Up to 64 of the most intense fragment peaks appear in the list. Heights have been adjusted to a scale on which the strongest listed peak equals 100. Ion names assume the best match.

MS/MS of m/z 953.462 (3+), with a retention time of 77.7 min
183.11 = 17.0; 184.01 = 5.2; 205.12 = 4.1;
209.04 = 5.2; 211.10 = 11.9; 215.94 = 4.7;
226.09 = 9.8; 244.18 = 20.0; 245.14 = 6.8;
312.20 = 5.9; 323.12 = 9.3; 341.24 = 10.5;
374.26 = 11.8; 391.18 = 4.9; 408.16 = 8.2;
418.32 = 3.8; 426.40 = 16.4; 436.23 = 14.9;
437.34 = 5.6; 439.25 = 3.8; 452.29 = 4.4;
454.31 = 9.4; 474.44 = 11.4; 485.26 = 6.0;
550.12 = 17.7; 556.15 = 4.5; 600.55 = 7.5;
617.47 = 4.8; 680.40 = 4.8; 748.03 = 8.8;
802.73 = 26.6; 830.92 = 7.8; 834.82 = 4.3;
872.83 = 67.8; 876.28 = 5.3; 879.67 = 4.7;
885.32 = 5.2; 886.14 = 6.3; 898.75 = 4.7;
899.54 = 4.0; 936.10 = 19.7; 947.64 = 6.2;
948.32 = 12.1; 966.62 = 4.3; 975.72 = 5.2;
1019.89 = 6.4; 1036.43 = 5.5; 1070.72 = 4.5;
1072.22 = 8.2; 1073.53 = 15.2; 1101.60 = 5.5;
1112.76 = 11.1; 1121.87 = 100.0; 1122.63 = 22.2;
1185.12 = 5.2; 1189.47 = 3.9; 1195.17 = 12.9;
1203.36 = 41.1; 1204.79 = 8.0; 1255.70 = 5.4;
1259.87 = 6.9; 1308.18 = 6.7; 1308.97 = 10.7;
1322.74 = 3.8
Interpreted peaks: y1+ 205.12; b2-H2O+ 226.09; b2+ 244.18; b3-H2O+ 323.12; b3+ 341.24; a4+ 426.40; b4-H2O+ 436.23; b4+ 454.31; y4+ 474.44; y9++ 550.12; b5+ 617.47; y19+++ 802.73; y21+++ 872.83; y15++ 898.75; prec-H2O+++ 947.64; y18-H2O++ 1112.76; y18++ 1121.87; y19++ 1203.36; y20++ 1259.87; y21++ 1308.18
Candidate: ENPIYPYWHQIGFDERNPKPTAW (very strong, 99%)
Modifications: none; Formula: C135H184N34O36; Monoisotopic mass: 2857.3612 Da; Share of listed intensity explained: 55%

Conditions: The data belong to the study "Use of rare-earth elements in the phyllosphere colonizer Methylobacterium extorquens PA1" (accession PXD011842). The specimen is from Methylorubrum extorquens PA1. Sample conditions: strain: PA1; material: bacterial cells. The protease here was trypsin. Instrument: Orbitrap Fusion, HCD. The fragment scans are low resolution (about ±0.5 m/z).